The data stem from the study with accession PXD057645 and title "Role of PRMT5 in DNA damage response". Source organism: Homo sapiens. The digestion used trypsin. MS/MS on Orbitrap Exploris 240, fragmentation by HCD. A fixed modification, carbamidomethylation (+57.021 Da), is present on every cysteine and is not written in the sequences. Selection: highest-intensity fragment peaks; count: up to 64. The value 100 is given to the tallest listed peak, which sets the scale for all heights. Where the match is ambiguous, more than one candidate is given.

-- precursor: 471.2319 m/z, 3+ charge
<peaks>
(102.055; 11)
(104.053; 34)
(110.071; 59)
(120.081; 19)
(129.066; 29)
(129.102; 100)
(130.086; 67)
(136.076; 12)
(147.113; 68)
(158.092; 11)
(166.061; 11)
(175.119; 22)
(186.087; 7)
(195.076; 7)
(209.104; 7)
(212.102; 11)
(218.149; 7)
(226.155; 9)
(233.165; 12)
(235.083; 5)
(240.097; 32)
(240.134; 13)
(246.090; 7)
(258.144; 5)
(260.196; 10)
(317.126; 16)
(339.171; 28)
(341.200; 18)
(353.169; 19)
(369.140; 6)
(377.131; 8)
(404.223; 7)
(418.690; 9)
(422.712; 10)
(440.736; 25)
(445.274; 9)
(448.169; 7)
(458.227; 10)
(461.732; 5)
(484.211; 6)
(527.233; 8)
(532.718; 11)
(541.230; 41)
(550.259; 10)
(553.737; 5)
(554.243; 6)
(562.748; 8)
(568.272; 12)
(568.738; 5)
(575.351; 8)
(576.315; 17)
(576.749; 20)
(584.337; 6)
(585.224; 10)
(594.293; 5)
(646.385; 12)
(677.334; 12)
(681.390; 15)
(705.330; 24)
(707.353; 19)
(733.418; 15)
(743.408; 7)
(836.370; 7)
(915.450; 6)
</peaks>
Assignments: 102.055: E immonium, 104.053: M immonium, 110.071: H immonium, 129.102: y1-H2O, 130.086: y1-NH3, 147.113: y1, 158.092: int(NA-CO), 186.087: int(NA), 209.104: int(AH), 212.102: a2, 240.097: b2, 240.134: int(EK-H2O), 246.090: int(MN), 258.144: int(EK), 260.196: y2, 317.126: int(MNA), 353.169: b6 2+, 369.140: b3, 377.131: int(MMN), 418.690: b7 2+, 422.712: y7 2+, 445.274: y4, 448.169: int(MMNA), 458.227: y8 2+, 484.211: b8 2+, 532.718: b9-NH3 2+, 541.230: b9 2+, 550.259: b5-H2O, 568.272: b5, 576.315: y5, 576.749: b10 2+, 677.334: a6, 705.330: b6, 707.353: y6, 836.370: b7, 915.450: y8
Plausible peptides:
  [Gln->pyro-Glu]-QQEKAHMMNAIK (firm)
Mods: cyclisation to pyroglutamate on the N-terminus | Formula: C59H98N18O18S2 | Error: -0.7 ppm | Species: Homo sapiens | Order taken from the database: Q1-Q2